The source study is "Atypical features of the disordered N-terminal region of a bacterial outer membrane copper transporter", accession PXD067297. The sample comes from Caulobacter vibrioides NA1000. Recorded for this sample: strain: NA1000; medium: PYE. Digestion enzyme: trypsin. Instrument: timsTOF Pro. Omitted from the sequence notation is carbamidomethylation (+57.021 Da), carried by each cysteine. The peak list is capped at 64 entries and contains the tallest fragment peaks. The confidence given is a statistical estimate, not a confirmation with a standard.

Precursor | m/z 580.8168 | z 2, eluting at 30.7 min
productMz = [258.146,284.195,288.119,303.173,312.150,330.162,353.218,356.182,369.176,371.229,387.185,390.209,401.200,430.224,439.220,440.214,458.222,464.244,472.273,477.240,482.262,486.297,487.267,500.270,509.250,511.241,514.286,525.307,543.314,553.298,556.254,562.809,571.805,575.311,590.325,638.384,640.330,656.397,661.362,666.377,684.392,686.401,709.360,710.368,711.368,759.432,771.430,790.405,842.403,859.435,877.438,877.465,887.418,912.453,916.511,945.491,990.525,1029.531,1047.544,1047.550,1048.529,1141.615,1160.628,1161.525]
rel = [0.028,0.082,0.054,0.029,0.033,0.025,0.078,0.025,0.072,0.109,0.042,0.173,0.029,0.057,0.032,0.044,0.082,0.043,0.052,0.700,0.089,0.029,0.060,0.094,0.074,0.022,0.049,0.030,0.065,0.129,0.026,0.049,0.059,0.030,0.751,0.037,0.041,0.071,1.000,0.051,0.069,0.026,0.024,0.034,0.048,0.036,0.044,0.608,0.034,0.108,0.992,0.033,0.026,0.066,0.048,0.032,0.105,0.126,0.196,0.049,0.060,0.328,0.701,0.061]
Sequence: LGLSEALSSQR - high
Elemental formula: C48H85N15O18; Explained intensity: 79%; Cleavages seen: 9 of 10; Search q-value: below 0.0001; Taxon: Caulobacter vibrioides; Observed mass: 1159.619 Da; Order taken from the database: Q10-R11
Fragment annotation:
* 258.146 = internal GLS
* 284.195 = b3
* 288.119 = internal SEA
* 303.173 = y2
* 353.218 = b4-H2O
* 371.229 = b4
* 387.185 = internal GLSE
* 390.209 = y3
* 401.200 = internal LSEA
* 439.220 = y8²⁺
* 472.273 = a5
* 477.240 = y4
* 482.262 = b5-H2O
* 500.270 = b5
* 553.298 = b6-H2O
* 571.805 = prec-H2O²⁺
* 590.325 = y5
* 656.397 = a7
* 661.362 = y6
* 666.377 = b7-H2O
* 684.392 = b7
* 771.430 = b8
* 790.405 = y7
* 859.435 = y8-H2O
* 877.438 = y8
* 990.525 = y9
* 1029.531 = y10-H2O
* 1047.544 = y10
* 1160.628 = prec